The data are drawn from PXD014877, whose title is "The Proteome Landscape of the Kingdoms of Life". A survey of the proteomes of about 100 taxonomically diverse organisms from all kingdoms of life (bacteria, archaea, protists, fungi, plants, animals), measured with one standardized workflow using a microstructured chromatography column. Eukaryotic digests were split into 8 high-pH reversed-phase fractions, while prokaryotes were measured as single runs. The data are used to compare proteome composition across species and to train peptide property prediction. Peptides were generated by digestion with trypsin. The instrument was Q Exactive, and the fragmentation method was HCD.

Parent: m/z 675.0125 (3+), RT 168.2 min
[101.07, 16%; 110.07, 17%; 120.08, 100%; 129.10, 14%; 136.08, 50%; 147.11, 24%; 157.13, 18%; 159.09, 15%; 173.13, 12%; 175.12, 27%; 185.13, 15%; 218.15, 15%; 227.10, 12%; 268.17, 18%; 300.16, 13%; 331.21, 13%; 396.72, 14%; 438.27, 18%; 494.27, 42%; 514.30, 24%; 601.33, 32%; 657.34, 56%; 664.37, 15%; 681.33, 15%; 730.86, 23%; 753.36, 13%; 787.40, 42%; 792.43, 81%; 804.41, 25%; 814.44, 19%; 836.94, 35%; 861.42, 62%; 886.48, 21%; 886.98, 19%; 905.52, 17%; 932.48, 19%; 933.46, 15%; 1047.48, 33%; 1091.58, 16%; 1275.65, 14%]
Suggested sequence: IPVQPEQLADAGFYYVGR
Confidence: almost certain
Mods: none
Formula: C94H139N23O27
Calculated monoisotopic mass: 2022.0211 Da
Mass error: -2.7 ppm
Cleavages seen: 12 of 17
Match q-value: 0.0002
Observed mass: 2022.016 Da
Stretches of unproven order: I1-Q4, P5-E6, V16-G17
Labelled peaks:
* 101.07 = Q immonium
* 120.08 = F immonium
* 136.08 = Y immonium
* 157.13 = internal LA-CO
* 175.12 = y1
* 185.13 = internal LA
* 227.10 = internal PE
* 300.16 = internal LAD
* 331.21 = y3
* 438.27 = b4
* 494.27 = y4
* 657.34 = y5
* 664.37 = b6
* 792.43 = b7
* 804.41 = y6
* 861.42 = y7
* 905.52 = b8
* 932.48 = y8
* 1047.48 = y9
* 1091.58 = b10